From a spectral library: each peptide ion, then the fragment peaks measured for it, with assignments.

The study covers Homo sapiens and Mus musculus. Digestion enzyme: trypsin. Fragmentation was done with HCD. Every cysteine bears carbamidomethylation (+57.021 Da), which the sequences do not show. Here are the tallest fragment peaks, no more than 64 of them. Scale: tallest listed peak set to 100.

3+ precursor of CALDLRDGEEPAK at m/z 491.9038
<pre>
110.071  21.3
113.071  12.8
120.080  29.0
129.102  99.6 = y(1)-H2O
130.086  68.7 = y(1)-NH3
133.043  43.9 = a(1)
136.075  54.7
141.065  9.7
141.102  12.1
147.113  100.0 = y(1)
169.097  10.4
170.092  10.7
171.113  18.9
173.092  8.8
175.089  14.1
175.118  23.6
187.054  13.3
199.108  18.8
199.181  23.5
200.139  12.1 = y(2)-H2O
204.080  56.4 = a(2)
218.150  38.0 = y(2)
225.098  12.0
232.076  29.8 = b(2)
236.067  8.7
253.093  42.9
292.181  14.1
305.670  9.9
310.177  9.6
315.204  26.8 = y(3)
352.197  12.3
369.698  10.0
373.219  9.2
385.255  14.2
433.703  10.2
444.242  15.4 = y(4)
461.757  17.3
466.770  33.2
467.265  17.7
474.766  17.5
482.764  10.5
486.233  9.6 = precursor-NH3+++
507.764  83.9 = y(9)++
507.851  9.4
521.248  10.5
537.243  14.2
565.279  36.7 = y(10)++
575.354  13.9
583.357  50.3
606.336  8.5
621.820  52.6 = y(11)++
628.336  18.3
657.341  29.2 = y(12)++
694.351  28.0
700.330  17.8
728.337  17.0
729.349  17.9
756.403  38.9
781.454  18.6
799.395  9.4
802.424  9.2
928.435  20.9
999.467  10.0
1096.516  8.8
</pre>
Conf.: 0.99

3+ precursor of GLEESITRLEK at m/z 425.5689
<pre>
120.081  33.4
129.065  3.6
129.102  18.6 = y(1)-H2O
130.086  14.9 = y(1)-NH3
136.076  3.2
143.118  100.0 = a(2)
147.113  22.6 = y(1)
171.113  19.8 = b(2)
173.129  7.1
181.097  3.3
183.149  7.5
195.076  3.8
211.144  2.7
213.087  5.9
215.138  3.9 = int. IT
217.134  5.5
231.097  12.2 = int. EE-CO
235.108  3.3
240.134  4.3
241.082  6.7 = int. EE-H2O
245.126  2.8
257.161  2.5
258.146  6.5 = y(2)-H2O
259.093  6.7 = int. EE
262.139  11.6
294.181  3.0
328.112  3.1
350.696  3.8
351.199  18.4
377.169  4.0
413.202  3.0
422.239  3.9
423.754  13.2 = y(7)++
439.257  2.7
479.269  10.5 = y(8)-H2O++
488.277  12.4 = y(8)++
490.253  4.7
491.255  5.2
514.231  4.0
518.295  2.6
527.221  2.6
534.789  3.6
543.793  29.0 = y(9)-H2O++
545.341  3.8 = y(4)
552.797  16.4 = y(9)++
564.313  4.6
585.266  6.1
603.336  4.1
604.337  7.3
628.379  3.2 = y(5)-H2O
629.369  3.1 = y(5)-NH3
646.389  19.2 = y(5)
675.346  4.5
698.342  2.5
700.390  7.2
701.390  10.5
713.319  2.6
718.423  3.2
759.474  8.9 = y(6)
811.438  5.2
829.460  6.0
846.506  25.8 = y(7)
940.470  5.5
958.487  5.6
</pre>
Conf.: 0.99

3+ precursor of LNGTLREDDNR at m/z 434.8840
<pre>
112.087  3.1 = R-NH3 immonium
120.081  2.4
131.118  2.3
140.236  1.3
157.108  1.7 = y(1)-H2O
172.074  2.0
175.119  8.9 = y(1)
183.113  5.7
211.108  3.7 = b(2)-NH3
212.105  1.7
228.133  3.2 = b(2)
245.131  6.3
263.641  1.4
267.643  2.4
272.136  2.9 = y(2)-NH3
289.161  30.8 = y(2)
318.190  1.9
341.187  1.6
370.184  3.0
379.838  1.8
381.870  1.4
390.204  1.8
395.552  5.9
395.881  15.1
401.485  1.9
401.500  1.6
401.554  100.0
404.190  2.5 = y(3)
407.558  18.6
413.266  1.6
417.240  3.0
428.219  1.9
459.222  3.3 = y(7)++
484.290  1.5
514.771  3.2
517.252  3.9
523.777  6.2
529.261  2.1 = y(9)-H2O++
538.258  16.6 = y(9)++
541.317  3.3
572.310  3.1
572.802  2.2
577.765  4.4
578.253  6.3
586.266  2.0
586.768  26.5 = y(10)-NH3++
595.280  31.4 = y(10)++
648.259  2.4 = y(5)
652.350  2.0
672.328  1.9
769.334  2.8
786.374  2.2
787.357  7.5
866.379  2.2
884.372  7.4
901.402  14.0
1015.414  1.8
</pre>
Conf.: 0.99

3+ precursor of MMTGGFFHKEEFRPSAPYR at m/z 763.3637
<pre>
110.070  13.0 = H immonium
111.253  7.1
120.081  16.8 = F immonium
129.102  13.7
143.081  7.1
143.117  8.3
147.113  15.2
171.112  30.1
175.118  19.7 = y(1)
187.089  20.7
232.139  9.9
233.165  12.6
235.092  24.3 = a(2)
244.165  11.7
248.148  6.7
263.089  15.7 = b(2)
341.219  55.5
348.625  6.5
497.268  16.4 = y(8)++
535.225  26.0
623.641  8.9
626.315  8.4 = y(10)++
634.316  7.6
642.306  8.9
642.653  16.1
673.983  11.1
676.001  40.9 = y(17)+++
676.661  21.0
690.346  22.3 = y(6)
720.009  16.6
735.385  11.0
741.874  26.5
742.363  20.6
754.364  14.2
754.871  21.7
757.692  22.6 = precursor-NH3+++
758.884  21.8 = y(12)++
832.410  31.3 = y(13)++
889.447  52.3
906.453  11.9
930.482  13.1
934.461  17.4 = y(15)++
938.967  12.6
960.491  26.1
962.964  33.6 = y(16)++
963.981  14.1
965.518  11.1
974.500  62.1
975.492  32.2
977.486  12.7
1004.979  15.0 = y(17)-NH3++
1009.976  31.3
1013.499  100.0 = y(17)++
1079.007  17.2 = y(18)++
1079.507  27.1 = y(18)++ iso1
</pre>
Conf.: 0.99